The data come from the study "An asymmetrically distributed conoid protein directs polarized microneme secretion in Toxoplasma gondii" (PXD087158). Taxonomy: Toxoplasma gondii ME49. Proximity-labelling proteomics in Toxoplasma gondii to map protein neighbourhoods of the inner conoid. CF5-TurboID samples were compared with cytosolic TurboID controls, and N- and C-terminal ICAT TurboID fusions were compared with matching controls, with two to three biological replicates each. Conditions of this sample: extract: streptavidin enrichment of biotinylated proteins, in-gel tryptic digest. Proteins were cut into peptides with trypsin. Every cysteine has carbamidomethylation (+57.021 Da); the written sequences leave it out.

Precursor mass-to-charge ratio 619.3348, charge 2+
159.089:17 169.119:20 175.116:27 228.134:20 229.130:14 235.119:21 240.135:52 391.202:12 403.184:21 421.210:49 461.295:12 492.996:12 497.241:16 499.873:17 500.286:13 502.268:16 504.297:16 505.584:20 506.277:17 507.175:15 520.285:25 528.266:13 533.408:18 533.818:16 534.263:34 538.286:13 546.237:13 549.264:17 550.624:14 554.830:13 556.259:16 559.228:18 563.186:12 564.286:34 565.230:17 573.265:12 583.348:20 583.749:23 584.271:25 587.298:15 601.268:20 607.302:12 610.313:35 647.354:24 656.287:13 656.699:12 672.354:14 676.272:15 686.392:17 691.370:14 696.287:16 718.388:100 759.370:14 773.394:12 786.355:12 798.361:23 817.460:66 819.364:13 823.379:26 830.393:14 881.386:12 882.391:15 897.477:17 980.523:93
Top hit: EKYVAILMDR
Certainty: 99%
Competing matches: -
PTMs: none; Molecular formula: C55H92N14O16S; Mass error: +1.1 ppm; Matched intensity: 36%; Bonds covered: 6 of 9; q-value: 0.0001; From protein: Succinate--CoA ligase [ADP-forming] subunit beta, mitochondrial (TGME49_309752, A0A125YHZ4); Location: 195-204; Taxon: Toxoplasma gondii; Order not shown by the fragments: E1-K2, L7-D9
Annotated peaks:
y1 175.116
y4 534.263
y5 647.354
y6 718.388
y7 817.460
y8 980.523
b3 421.210
b4 520.285
b2-H2O 240.135
b4-H2O 502.268
b6-H2O 686.392